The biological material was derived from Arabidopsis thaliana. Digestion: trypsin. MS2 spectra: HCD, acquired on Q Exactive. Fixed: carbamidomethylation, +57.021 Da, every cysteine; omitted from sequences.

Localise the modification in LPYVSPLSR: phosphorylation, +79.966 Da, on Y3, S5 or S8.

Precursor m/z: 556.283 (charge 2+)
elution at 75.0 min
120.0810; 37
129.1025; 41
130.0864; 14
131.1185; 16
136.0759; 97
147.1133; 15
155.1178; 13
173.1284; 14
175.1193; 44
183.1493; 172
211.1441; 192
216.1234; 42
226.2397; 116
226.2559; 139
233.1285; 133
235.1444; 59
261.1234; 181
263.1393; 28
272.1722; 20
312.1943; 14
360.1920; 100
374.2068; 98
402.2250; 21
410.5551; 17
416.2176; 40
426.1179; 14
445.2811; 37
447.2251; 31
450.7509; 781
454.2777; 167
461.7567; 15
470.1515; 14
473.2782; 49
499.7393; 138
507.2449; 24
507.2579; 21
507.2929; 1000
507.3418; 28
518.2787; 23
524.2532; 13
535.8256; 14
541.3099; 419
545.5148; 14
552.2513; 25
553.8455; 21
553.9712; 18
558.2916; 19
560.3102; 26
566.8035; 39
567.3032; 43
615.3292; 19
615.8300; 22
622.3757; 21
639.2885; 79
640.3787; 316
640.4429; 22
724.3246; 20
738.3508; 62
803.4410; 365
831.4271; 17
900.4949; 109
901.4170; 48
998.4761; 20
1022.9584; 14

Supporting ion data: y4 at 552.2513 and b5 at 560.3102. Fit: S8, not S5. Localization to S8 is in line with b3 at 374.2068, y5 at 639.2885 and y6 at 738.3508; localization to Y3 is not. The modification is placed on S8, which gives LPYVSPLS(ph)R.

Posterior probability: 99%
Annotation:
136.08: immonium Y
175.12: y1
183.15: a2
211.14: b2
233.13: int PY-CO
235.14: int YV-CO
261.12: int PY
263.14: int YV
360.19: int PYV
374.21: b3
402.23: y7-H3PO4²⁺
445.28: a4
447.23: int PYVS
450.75: y8-H3PO4²⁺
454.28: y4-H3PO4
473.28: b4
499.74: y8²⁺
507.29: parent-H3PO4²⁺
541.31: y5-H3PO4
552.25: y4
560.31: b5
639.29: y5
640.38: y6-H3PO4
738.35: y6
803.44: y7-H3PO4
900.49: y8-H3PO4
901.42: y7
998.48: y8